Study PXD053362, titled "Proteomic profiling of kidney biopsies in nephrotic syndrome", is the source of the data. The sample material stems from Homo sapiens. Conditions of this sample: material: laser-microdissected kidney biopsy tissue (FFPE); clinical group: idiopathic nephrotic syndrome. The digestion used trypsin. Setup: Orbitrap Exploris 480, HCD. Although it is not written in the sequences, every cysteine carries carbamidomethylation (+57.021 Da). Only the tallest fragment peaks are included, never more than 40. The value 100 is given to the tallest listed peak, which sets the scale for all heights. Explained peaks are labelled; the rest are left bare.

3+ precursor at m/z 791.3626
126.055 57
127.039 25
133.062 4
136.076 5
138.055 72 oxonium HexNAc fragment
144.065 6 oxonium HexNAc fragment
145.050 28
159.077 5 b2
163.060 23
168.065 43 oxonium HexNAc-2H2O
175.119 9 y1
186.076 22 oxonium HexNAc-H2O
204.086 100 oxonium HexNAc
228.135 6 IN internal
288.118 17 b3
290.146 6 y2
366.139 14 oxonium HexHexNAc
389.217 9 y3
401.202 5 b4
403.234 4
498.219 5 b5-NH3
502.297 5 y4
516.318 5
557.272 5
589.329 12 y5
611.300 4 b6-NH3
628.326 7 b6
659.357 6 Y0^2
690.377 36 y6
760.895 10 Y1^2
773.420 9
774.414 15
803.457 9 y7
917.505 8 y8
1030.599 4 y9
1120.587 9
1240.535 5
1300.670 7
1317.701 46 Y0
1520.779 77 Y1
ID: TGEIN(+1054.37)ITSIVDR, probability 90%
Modified residues: an N-glycan of composition HexNAc2Hex4 on N5 | Calculated mass: 2371.0636 Da | Share of listed intensity explained: 73% | Backbone bonds with an ion: 10 of 11 | Protein: Desmoglein-1 (DSG1, Q02413) | Position in protein: 106-117 | Residues whose order the peaks leave open: T1-G2